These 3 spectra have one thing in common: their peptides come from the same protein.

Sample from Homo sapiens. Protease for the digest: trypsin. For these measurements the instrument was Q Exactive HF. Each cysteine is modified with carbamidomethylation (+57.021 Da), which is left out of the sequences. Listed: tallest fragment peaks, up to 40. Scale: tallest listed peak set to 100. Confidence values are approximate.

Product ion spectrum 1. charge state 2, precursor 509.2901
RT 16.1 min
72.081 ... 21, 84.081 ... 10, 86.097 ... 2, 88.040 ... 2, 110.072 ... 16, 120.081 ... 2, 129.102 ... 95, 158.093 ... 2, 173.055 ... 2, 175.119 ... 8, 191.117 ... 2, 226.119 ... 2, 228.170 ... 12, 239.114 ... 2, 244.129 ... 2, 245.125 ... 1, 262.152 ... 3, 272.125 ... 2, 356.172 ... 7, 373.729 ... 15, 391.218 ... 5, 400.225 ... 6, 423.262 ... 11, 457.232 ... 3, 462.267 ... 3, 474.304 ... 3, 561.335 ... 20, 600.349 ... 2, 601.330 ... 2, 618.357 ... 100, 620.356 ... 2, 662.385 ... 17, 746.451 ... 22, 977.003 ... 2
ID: GDVKGSVLSR
Certainty: very high
Lower-ranked matches: n/a
Assigned peaks:
72.081 V immonium
84.081 K-NH3 immonium
86.097 L/I immonium
88.040 D immonium
158.093 y1-NH3
173.055 b2
175.119 y1
228.170 internal VK
244.129 a3
245.125 y2-NH3
262.152 y2
272.125 b3
373.729 y7++
400.225 b4
423.262 y8++
457.232 b5
474.304 y4
561.335 y5
600.349 y6-H2O
601.330 y6-NH3
618.357 y6
746.451 y7

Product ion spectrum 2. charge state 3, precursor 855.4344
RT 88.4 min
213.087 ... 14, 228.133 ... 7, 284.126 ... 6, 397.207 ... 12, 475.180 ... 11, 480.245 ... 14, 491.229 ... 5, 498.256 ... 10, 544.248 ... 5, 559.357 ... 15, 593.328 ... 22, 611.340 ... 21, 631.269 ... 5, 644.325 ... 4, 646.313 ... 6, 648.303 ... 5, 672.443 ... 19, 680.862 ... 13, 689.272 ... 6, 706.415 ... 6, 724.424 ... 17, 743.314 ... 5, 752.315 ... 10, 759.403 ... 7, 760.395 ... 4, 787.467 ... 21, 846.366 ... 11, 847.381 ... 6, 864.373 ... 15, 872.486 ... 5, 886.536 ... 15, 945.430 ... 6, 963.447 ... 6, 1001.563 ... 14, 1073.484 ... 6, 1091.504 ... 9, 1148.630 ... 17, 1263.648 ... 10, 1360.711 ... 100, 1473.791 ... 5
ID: QSMTLSSEVQIPDFDVDLGTILR
Certainty: very high
Lower-ranked matches: n/a
Assigned peaks:
213.087 internal PD
228.133 internal VQ
475.180 internal PDFD
544.248 b5-NH3
559.357 y5
648.303 b6
672.443 y6
680.862 y12++
787.467 y7
846.366 b8-H2O
864.373 b8
886.536 y8
945.430 b9-H2O
963.447 b9
1001.563 y9
1091.504 b10
1148.630 y10
1263.648 y11
1360.711 y12
1473.791 y13

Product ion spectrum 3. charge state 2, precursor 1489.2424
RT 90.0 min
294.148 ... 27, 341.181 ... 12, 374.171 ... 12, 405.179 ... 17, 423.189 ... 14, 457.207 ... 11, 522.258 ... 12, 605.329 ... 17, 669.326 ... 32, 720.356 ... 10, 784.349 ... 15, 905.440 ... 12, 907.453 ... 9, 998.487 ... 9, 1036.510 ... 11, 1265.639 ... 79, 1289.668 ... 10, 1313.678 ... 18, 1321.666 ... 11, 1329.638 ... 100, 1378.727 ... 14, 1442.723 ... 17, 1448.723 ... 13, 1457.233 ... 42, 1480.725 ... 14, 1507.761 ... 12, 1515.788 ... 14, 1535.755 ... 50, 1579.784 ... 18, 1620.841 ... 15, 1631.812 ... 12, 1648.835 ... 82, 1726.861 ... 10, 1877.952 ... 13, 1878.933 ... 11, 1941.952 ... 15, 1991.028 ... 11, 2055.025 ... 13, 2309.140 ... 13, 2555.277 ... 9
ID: FSTPEFTILNTFHIPSFTIDFVEM(ox)K
Certainty: very high
Lower-ranked matches: n/a
Assigned peaks:
294.148 y2
374.171 internal PEF
405.179 y3-H2O
423.189 y3
522.258 y4
605.329 y5-CH4SO
669.326 y5
720.356 y6-CH4SO
784.349 y6
905.440 b8-H2O
998.487 y8
1265.639 y11-CH4SO
1289.668 y22-CH4SO++
1321.666 y22++
1329.638 y11
1378.727 y12-CH4SO
1442.723 y12
1457.233 parent-CH4SO++
1480.725 parent-NH3++
1507.761 a13
1515.788 y13-CH4SO
1535.755 b13
1579.784 y13
1620.841 a14
1631.812 b14-NH3
1648.835 b14
1726.861 y14
1877.952 y16-CH4SO
1941.952 y16
1991.028 y17-CH4SO
2055.025 y17
2309.140 b20
2555.277 b22

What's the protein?
Apolipoprotein B-100 (APOB, P04114).